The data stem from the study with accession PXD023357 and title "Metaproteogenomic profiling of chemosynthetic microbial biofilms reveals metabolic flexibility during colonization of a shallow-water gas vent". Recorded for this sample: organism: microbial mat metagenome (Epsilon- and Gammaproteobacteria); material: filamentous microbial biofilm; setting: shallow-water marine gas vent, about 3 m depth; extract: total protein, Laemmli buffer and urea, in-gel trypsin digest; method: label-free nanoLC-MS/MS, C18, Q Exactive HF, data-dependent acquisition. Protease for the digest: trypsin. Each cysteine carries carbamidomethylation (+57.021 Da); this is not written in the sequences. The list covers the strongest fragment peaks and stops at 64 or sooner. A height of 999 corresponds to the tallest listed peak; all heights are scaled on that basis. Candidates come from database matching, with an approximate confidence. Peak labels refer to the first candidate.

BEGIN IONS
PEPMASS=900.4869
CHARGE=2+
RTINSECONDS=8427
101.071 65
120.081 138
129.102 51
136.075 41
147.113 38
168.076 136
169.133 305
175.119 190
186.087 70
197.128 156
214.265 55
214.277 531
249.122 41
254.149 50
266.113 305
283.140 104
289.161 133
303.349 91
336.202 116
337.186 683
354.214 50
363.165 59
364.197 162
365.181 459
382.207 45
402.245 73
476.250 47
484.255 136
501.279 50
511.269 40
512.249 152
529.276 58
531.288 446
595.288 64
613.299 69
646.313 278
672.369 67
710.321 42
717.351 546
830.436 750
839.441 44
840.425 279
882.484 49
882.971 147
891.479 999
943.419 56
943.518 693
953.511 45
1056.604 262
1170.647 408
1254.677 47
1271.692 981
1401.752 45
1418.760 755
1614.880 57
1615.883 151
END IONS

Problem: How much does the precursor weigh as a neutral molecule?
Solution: 1798.959 Da. Working: subtract the proton mass 1.00728 from the m/z, then multiply by 2.

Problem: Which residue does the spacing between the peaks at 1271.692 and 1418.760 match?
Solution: gap=147.068; residue=phenylalanine (F); residue mass=147.068

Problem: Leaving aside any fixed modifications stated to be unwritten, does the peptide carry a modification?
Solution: None.

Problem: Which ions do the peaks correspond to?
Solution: y1 = 175.119 | y2 = 289.161 | y3 = 402.245 | y4 = 531.288 | y5 = 646.313 | y6 = 717.351 | y7 = 830.436 | y8 = 943.518 | y9 = 1056.604 | y10 = 1170.647 | y11 = 1271.692 | y12 = 1418.760 | y14 = 1614.880 | b2 = 186.087 | b3 = 283.140 | b4 = 382.207 | b5 = 529.276 | y11-NH3 = 1254.677 | b2-H2O = 168.076 | b3-NH3 = 266.113 | b4-H2O = 364.197 | b4-NH3 = 365.181 | b5-H2O = 511.269 | b5-NH3 = 512.249 | b6-NH3 = 613.299 | b8-H2O = 839.441 | b8-NH3 = 840.425 | b9-NH3 = 953.511 | a1 = 101.071 | a4 = 354.214 | a5 = 501.279 | parent-H2O^2 = 891.479 | int(PV-CO) = 169.133 | int(PV) = 197.128 | int(FT) = 249.122 | int(GPV) = 254.149 | int(FTN) = 363.165 | int(FTNL) = 476.250 | int(PVFTNL) = 672.369 | imm(F) = 120.081

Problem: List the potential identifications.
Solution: QGPVFTNLLLADEINR
Confidence: 99%

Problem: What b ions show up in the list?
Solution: b2, b3, b4 and b5.

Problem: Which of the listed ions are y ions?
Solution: y1, y2, y3, y4, y5, y6, y7, y8, y9, y10, y11, y12 and y14.